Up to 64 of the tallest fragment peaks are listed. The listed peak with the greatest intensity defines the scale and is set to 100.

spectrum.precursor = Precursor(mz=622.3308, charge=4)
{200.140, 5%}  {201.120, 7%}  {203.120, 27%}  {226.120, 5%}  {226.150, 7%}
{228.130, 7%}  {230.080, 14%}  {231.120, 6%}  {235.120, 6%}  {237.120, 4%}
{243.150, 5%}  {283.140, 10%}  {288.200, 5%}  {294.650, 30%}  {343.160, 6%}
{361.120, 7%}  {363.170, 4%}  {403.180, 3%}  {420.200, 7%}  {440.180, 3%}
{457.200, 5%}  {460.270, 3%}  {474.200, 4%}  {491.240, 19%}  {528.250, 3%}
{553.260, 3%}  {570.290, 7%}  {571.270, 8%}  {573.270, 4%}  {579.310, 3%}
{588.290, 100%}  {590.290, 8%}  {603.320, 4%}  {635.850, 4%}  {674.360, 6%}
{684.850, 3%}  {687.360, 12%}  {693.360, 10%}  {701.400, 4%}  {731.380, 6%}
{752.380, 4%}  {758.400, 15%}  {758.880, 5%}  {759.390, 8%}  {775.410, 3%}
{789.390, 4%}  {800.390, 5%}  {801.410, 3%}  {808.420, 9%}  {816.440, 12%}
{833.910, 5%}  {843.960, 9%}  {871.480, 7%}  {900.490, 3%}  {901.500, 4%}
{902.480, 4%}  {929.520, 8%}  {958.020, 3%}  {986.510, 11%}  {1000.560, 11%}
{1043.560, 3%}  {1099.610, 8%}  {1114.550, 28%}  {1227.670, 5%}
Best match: VMDNLNLPKPHQIDIAVPANMR - 99%
Modifications: none; Calculated mass: 2485.2934 Da; Matched intensity: 59%; Backbone bonds with an ion: 13 of 21; Observed mass: 2485.294 Da
Assigned peaks: a2 at 203.120, b2 at 231.120, int PH at 235.120, int PAN at 283.140, y5^2 at 294.650, int DNL at 343.160, int MDN at 361.120, y3-NH3 at 403.180, y3 at 420.200, int PKPH at 460.270, int MDNL at 474.200, y4 at 491.240, y5-NH3 at 571.270, b5 at 573.270, y5 at 588.290, y6 at 687.360, y13^2 at 731.380, y7 at 758.400, b7 at 800.390, b14^2 at 808.420, y15^2 at 843.960, y8 at 871.480, b16^2 at 900.490, y9 at 986.510, y10 at 1099.610, y11 at 1227.670

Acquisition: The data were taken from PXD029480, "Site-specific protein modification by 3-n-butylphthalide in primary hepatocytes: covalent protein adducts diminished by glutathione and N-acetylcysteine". This sample is of Rattus norvegicus origin. Proteolysis: trypsin. The instrument was Q Exactive HF-X.